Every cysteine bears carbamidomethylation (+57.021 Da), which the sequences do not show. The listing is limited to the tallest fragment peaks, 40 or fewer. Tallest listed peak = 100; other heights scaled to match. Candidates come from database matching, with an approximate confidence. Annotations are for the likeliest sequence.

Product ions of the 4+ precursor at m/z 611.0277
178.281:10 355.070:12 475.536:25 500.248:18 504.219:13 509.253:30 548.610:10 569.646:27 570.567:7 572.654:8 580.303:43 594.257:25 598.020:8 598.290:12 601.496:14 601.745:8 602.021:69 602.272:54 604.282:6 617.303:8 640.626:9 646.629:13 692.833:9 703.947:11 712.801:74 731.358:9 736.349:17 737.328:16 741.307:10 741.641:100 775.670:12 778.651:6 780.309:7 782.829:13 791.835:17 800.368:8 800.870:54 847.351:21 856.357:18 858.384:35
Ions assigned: 475.536 [y13^3], 500.248 [b8-H2O^2], 504.219 [b3], 509.253 [b8^2], 617.303 [b4], 646.629 [y18^3], 712.801 [y13^2], 782.829 [y15-H2O^2], 791.835 [y15^2], 847.351 [y16-H2O^2], 856.357 [y16^2]
Proposed sequence: ERW[+31.9898]LLEGTPSSASEGDEDM[+15.9949]RK [very weak, 35%]
Measured neutral mass: 2440.082 Da

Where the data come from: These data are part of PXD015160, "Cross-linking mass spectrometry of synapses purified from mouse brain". Sample: Mus musculus. Sample conditions: material: hippocampal synaptosomes; treatment: DSSO cross-linking. The digestion used trypsin. The instrument in this experiment was LTQ Orbitrap; ions were fragmented by CID.